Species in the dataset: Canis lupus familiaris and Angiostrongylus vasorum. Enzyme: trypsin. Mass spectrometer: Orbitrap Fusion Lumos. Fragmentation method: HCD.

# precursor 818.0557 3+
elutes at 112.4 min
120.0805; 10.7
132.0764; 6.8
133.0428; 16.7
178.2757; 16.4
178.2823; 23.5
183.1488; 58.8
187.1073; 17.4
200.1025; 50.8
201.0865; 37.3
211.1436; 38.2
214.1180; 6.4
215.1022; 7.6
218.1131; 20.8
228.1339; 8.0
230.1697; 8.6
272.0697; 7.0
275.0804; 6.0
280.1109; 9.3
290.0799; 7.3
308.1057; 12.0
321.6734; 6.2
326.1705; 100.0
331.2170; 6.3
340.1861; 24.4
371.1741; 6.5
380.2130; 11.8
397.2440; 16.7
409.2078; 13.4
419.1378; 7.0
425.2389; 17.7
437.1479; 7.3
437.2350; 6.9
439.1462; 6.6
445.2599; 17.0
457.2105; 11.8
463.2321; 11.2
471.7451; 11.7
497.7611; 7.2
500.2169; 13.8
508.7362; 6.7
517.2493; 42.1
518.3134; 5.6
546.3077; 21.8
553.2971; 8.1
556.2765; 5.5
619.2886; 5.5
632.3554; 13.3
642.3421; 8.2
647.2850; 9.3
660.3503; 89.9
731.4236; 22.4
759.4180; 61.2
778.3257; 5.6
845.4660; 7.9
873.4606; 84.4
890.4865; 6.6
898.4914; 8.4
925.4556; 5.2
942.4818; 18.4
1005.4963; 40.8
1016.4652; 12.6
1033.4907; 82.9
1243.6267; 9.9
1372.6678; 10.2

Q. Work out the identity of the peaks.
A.
mz,ion
326.1705,int(PLD)
660.3503,b4
873.4606,b6
1033.4907,b7
759.4180,b5
200.1025,y2-H2O
1005.4963,a7
201.0865,y2-NH3
340.1861,int(PIE)
731.4236,a5
546.3077,b3
218.1131,y2
425.2389,int(PLDV)
445.2599,b2
133.0428,immonium C(cam)
500.2169,int(C(cam)PIE)
632.3554,a4
1016.4652,b7-NH3
457.2105,int(MPLD)
120.0805,immonium F
1372.6678,b10
1243.6267,b9
647.2850,int(PIEC(cam)F)
230.1697,intact tag
642.3421,y6
553.2971,int(PLDVQ)
845.4660,a6
437.1479,int(EC(cam)F)
419.1378,int(EC(cam)F-H2O)
439.1462,int(C(cam)FM)
371.1741,int(C(cam)PI)
331.2170,b1
518.3134,a3
778.3257,int(PIEC(cam)FM)

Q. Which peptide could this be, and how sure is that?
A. (tmt)-TNTNVNC(cam)PIEC(cam)FMPLDVQA (confidence 99%)

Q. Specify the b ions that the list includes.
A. b1, b2, b3, b4, b5, b6, b7, b9 and b10.

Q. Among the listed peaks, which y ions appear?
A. y2 and y6.